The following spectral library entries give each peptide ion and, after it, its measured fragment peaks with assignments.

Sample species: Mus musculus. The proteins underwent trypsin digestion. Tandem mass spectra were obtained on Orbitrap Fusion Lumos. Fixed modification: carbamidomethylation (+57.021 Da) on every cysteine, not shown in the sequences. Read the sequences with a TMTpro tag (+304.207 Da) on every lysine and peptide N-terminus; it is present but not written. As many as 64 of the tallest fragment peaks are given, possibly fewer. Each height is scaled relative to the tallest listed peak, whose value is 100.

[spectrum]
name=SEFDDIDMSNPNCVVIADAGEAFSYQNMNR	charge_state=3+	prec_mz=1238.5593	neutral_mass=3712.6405
# Product m/z;norm. int. (%);annotation
120.082;22;Imm-F
157.110;12;y1-H2O
175.121;24;y1
212.104;42;NP internal
223.431;10;
229.130;11;
230.172;10;
260.109;9;CV internal
281.125;51;
306.146;9;AFS internal
323.227;11;
344.138;10;
372.135;57;PNC internal
380.194;16;
420.203;10;y3
471.203;24;PNCV internal
491.288;19;
508.341;21;
517.222;13;y4-NH3
519.350;18;
521.291;17;b2
534.248;16;y4
548.309;14;
570.273;18;PNCVV internal
590.857;15;
604.847;17;
655.383;18;
662.307;24;y5
668.362;17;b3
669.373;89;
718.909;71;
753.461;23;
754.424;26;
778.356;21;
783.389;30;b4
811.454;24;
825.373;25;y6
845.957;34;
854.963;18;
880.992;12;
898.418;100;b5
905.504;11;
912.412;49;y7
915.384;13;
1011.493;43;b6
1059.474;28;y8
1126.524;81;b7
1130.508;28;y9
1257.577;26;b8
1316.590;35;y11
1326.600;12;b9-H2O
1337.747;18;
1344.619;24;b9
1387.624;44;y12
1430.647;12;a10
1440.631;15;b10-H2O
1441.630;17;b10-NH3
1458.652;51;b10
1502.639;25;y13
1573.698;20;y14
1574.705;22;y14 M+1
1686.761;16;y15
1687.754;19;y15 M+1
2736.245;12;
Match confidence: 99%

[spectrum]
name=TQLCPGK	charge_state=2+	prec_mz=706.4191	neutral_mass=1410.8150
# Product m/z;norm. int. (%);annotation
173.151;7;
230.172;40;
233.182;10;
305.216;20;whole tag
378.272;9;a1
406.265;27;b1
425.994;7;
444.260;6;
449.265;8;
450.279;13;
451.324;18;y1
506.333;9;a2
508.344;13;y2
516.311;7;b2-H2O
534.323;39;b2
605.398;100;y3
619.413;15;a3
647.409;34;b3
716.434;8;
765.435;30;y4
779.452;35;
807.442;40;b4
1250.710;13;
1255.700;25;
1256.712;43;
Match confidence: 99%